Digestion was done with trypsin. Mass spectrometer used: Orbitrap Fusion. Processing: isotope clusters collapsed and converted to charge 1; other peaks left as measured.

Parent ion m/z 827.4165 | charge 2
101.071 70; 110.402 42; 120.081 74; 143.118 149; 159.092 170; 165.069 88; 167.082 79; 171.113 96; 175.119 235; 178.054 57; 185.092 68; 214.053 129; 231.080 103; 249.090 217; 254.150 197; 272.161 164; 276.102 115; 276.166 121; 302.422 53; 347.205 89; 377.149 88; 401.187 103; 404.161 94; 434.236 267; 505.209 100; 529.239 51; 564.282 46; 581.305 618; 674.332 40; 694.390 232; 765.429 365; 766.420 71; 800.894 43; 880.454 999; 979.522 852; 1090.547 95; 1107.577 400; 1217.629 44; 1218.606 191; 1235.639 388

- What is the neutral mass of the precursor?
  The value is 1652.818 Da, the product of (m/z − 1.00728) and 2.

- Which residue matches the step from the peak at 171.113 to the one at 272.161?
  The distance between the peaks is 101.048, which fits the residue mass of threonine (T), 101.048.

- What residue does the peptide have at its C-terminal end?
  Arginine (R)

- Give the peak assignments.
  175.119 y(1); 276.166 y(2); 347.205 y(3); 434.236 y(4); 581.305 y(5); 694.390 y(6); 765.429 y(7); 880.454 y(8); 979.522 y(9); 1107.577 y(10); 1235.639 y(11); 171.113 b(2); 272.161 b(3); 564.282 y(5)-NH3; 1090.547 y(10)-NH3; 1217.629 y(11)-H2O; 1218.606 y(11)-NH3; 254.150 b(3)-H2O; 401.187 b(4)-H2O; 143.118 a(2); 231.080 TM(ox)-H2O internal; 249.090 TM(ox) internal; 276.102 M(ox)Q internal; 377.149 TM(ox)Q internal; 404.161 M(ox)QQ internal; 505.209 TM(ox)QQ internal; 101.071 Imm-Q; 120.081 Imm-F

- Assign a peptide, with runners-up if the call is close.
  - GLTM(ox)QQVDAIFSATR - 0.99

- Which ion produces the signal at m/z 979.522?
  m/z 979.522 is due to y(9), that is, the last 9 residues (VDAIFSATR), charge 1+.

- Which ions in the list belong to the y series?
  y1, y2, y3, y4, y5, y6, y7, y8, y9, y10 and y11.

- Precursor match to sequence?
  That is an error of -0.5 ppm, since the calculated m/z is 827.4169.